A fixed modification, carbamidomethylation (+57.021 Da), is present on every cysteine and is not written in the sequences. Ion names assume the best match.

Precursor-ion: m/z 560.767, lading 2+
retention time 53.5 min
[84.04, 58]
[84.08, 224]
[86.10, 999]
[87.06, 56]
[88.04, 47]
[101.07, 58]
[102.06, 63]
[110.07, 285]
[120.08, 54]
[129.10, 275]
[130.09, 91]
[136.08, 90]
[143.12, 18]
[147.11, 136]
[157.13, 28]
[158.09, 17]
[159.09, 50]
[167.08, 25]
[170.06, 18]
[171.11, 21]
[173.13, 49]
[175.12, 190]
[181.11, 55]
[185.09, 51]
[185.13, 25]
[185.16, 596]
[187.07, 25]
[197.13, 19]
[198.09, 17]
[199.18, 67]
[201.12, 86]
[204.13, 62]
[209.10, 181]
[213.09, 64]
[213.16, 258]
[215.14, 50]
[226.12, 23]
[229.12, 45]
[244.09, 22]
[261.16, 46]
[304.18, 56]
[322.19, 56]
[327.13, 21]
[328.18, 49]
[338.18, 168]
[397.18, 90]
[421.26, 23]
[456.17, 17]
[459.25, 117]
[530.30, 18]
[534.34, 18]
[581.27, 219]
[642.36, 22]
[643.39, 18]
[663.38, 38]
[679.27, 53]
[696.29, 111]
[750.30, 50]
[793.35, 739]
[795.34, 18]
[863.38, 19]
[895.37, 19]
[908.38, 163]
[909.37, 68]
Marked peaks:
| m/z | ion |
|---|---|
| 175.12 | y1 +R |
| 338.18 | y2 +Y |
| 581.27 | y4 +NE |
| 696.29 | y5 +D |
| 793.35 | y6 +P |
| 397.18 | y6²⁺ |
| 908.38 | y7 +D |
| 213.16 | b2 +VL |
| 328.18 | b3 +D |
| 158.09 | y1-NH3 |
| 679.27 | y5-NH3 |
| 185.16 | a2 |
| 185.09 | int(DP-CO) |
| 201.12 | int(LD-CO) |
| 213.09 | int(DP) |
| 229.12 | int(LD) |
| 244.09 | int(NE) |
| 327.13 | int(PDN) |
| 456.17 | int(PDNE) |
| 84.04 | imm E-H2O |
| 86.10 | imm L/I |
| 87.06 | imm N |
| 88.04 | imm D |
| 102.06 | imm E |
| 136.08 | imm Y |
Peptide call: VLDPDNEYR (99%)
Mods: none
Calculated mass: 1119.5197 Da
Cleavages seen: 6 of 8
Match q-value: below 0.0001
Measured neutral mass: 1119.519 Da

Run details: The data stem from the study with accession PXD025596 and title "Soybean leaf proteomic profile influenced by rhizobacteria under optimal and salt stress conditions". The sample comes from Glycine max. Sample details: material: leaf; setting: growth chamber, vermiculite; time: 28 days after planting. Digestion: trypsin. The data come from Q Exactive HF.